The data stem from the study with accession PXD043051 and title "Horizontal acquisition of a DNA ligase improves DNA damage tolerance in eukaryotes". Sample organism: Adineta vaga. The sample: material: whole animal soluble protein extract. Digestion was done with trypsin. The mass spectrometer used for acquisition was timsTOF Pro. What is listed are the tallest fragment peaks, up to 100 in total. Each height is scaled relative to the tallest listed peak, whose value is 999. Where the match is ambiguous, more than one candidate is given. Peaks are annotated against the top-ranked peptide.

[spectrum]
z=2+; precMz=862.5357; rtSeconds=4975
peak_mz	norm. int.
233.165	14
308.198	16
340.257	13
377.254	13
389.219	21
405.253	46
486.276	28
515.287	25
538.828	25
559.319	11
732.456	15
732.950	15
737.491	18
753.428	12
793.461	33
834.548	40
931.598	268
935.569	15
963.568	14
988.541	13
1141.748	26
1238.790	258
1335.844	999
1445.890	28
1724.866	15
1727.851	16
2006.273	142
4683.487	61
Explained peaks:
737.491 → y7
834.548 → y8
931.598 → y9
1141.748 → y11
1238.790 → y12
1335.844 → y13
732.456 → y14++
389.219 → b3
486.276 → b4
793.461 → b7
233.165 → a2
308.198 → internal-PPI
405.253 → internal-PPPI
ID: FLQPPPIPPPGPLIIK
How sure: 0.90
Not ruled out: nothing close
Chemical formula: C87H138N18O18
Calculated monoisotopic mass: 1723.0436 Da
Mass error: +7.7 ppm